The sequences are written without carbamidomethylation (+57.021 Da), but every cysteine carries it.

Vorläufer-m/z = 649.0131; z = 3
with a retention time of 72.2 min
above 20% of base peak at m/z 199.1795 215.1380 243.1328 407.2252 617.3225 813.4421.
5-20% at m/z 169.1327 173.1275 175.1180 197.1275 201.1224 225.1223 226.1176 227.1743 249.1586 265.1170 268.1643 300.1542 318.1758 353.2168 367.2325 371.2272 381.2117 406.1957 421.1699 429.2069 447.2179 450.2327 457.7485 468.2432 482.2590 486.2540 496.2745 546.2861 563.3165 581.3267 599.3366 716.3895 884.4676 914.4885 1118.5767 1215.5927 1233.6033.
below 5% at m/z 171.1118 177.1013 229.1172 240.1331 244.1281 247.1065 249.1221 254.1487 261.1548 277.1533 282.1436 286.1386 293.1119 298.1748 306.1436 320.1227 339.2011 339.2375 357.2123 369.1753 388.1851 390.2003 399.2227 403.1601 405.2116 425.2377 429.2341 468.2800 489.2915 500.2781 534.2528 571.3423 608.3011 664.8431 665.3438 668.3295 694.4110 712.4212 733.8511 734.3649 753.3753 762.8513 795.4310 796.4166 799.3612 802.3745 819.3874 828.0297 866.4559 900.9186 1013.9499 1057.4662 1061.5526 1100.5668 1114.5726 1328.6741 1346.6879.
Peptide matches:
* ELGVSIIDGFTPVAVEGNK | 99%
Calculated monoisotopic mass: 1944.0204 Da
Mass error: -1.5 ppm
Matched intensity: 80%
Bond coverage: 16 of 18
Peak assignments:
169.13	int PV-CO
171.11	int LG
173.13	int SI-CO
197.13	int PV
199.18	int II-CO
201.12	int SI
215.14	a2
225.12	b2-H2O
227.17	int II
229.12	int ID
243.13	b2
244.13	y2-NH3
249.12	int FT
261.15	y2
268.16	int PVA
282.14	b3-H2O
286.14	int IDG
298.17	int TPV
300.15	b3
306.14	int GFT
318.18	y3
320.12	int DGF
357.21	int LGVS
367.23	int PVAV
371.23	a4
381.21	b4-H2O
399.22	b4
407.23	y8++
421.17	int DGFT
429.21	y4-H2O
429.23	int SIID
447.22	y4
457.75	y9++
468.24	b5-H2O
486.25	b5
496.27	int PVAVE
546.29	y5
571.34	a6
581.33	b6-H2O
599.34	b6
608.30	y12-H2O++
617.32	y6
664.84	y13-H2O++
665.34	y13-H2O++ isotope
694.41	b7-H2O
712.42	b7
716.39	y7
795.43	y8-H2O
796.42	y8-NH3
813.44	y8
866.46	b9-H2O
884.47	b9
914.49	y9
1061.55	y10
1100.57	y11-H2O
1114.57	b11-H2O
1118.58	y11
1215.59	y12-H2O
1233.60	y12
1328.67	y13-H2O
1346.69	y13

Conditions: Digestion was done with trypsin. The spectra come from Orbitrap Fusion Lumos, and fragmentation was by HCD.